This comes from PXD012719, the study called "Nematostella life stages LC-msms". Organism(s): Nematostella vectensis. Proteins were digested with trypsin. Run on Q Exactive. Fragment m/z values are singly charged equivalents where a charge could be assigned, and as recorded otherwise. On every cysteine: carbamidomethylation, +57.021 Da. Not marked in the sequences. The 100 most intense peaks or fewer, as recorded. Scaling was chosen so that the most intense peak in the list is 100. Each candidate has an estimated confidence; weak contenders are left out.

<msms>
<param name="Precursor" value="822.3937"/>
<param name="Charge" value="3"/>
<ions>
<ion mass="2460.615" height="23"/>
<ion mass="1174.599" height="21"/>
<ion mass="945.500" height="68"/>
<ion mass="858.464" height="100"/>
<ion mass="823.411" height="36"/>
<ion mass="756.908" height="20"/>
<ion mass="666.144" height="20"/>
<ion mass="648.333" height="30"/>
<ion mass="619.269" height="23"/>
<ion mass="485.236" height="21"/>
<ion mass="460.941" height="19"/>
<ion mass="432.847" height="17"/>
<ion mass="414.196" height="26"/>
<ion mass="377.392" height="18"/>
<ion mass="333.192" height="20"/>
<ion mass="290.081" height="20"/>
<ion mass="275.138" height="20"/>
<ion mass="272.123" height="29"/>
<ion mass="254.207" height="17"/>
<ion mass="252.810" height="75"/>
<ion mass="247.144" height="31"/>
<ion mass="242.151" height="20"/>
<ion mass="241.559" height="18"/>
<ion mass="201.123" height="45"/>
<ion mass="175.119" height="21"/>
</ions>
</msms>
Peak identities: 201.123: internal-LS | 242.151: b2 | 272.123: internal-VGD | 290.081: internal-CE | 333.192: y2 | 414.196: b4 | 485.236: b5 | 648.333: y5 | 858.464: y7 | 945.500: y8 | 1174.599: y11
Putative peptide: [Carbamyl]-VVGDAFEVACEATGASPLSVEWK (40%)